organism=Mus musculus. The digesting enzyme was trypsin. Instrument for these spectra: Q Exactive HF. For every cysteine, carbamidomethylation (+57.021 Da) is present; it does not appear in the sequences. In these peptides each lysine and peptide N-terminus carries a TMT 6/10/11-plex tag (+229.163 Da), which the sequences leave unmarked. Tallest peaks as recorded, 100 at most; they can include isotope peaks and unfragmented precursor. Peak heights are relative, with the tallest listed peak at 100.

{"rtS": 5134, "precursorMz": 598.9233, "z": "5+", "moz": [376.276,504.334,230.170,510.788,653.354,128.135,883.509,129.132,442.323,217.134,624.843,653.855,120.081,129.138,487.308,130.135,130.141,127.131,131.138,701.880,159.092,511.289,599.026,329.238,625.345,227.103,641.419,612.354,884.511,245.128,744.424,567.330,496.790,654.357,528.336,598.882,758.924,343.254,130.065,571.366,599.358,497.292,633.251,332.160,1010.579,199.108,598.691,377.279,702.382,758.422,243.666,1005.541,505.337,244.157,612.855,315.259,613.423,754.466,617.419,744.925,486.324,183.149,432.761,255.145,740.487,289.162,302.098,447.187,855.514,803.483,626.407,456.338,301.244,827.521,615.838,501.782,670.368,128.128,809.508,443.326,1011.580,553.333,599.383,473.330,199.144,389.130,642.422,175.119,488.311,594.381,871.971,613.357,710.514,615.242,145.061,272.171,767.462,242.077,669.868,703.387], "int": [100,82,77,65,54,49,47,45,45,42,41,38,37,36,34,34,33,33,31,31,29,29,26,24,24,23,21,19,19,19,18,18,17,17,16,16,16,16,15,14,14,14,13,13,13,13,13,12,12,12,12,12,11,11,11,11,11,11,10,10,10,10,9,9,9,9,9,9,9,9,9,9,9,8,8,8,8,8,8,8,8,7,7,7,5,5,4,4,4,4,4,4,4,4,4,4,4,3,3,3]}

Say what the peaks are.
376.276 y1; 504.334 y2; 617.419 y3; 803.483 y5; 1005.541 y7; 871.971 y14(2+); 329.238 b1; 442.323 b2; 626.407 b4; 754.466 b5; 883.509 b6; 510.788 b7(2+); 567.330 b8(2+); 624.843 b9(2+); 653.354 b10(2+); 701.880 b11(2+); 758.422 b12(2+); 486.324 y2-18; 487.308 y2-17; 244.157 y2-17(2+); 501.782 b7-18(2+); 615.838 b9-18(2+); 301.244 a1; 855.514 a6; 199.108 internal PE-28; 217.134 internal PF-28; 227.103 internal PE; 245.128 internal PF; 302.098 internal N[Deamidated]GE; 332.160 internal PFS; 389.130 internal SN[Deamidated]GE; 447.187 internal PFSN[Deamidated]; 633.251 internal PFSN[Deamidated]GE; 120.081 F immonium; 230.170 cleaved tag; 127.131 reporter; 128.128 reporter; 128.135 reporter; 129.132 reporter; 129.138 reporter; 130.135 reporter; 130.141 reporter; 131.138 reporter; 377.279 y1 iso1; 443.326 b2 iso1; 488.311 y2-17 iso1; 505.337 y2 iso1; 511.289 b7(2+) iso1; 625.345 b9(2+) iso1; 653.855 b10(2+) iso1; 654.357 b10(2+) iso2; 702.382 b11(2+) iso1; 758.924 b12(2+) iso1; 884.511 b6 iso1

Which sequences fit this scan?
VIPSQEHLDGPLPEPFSN[Deamidated]GEIQK
Conf.: near certain, 99%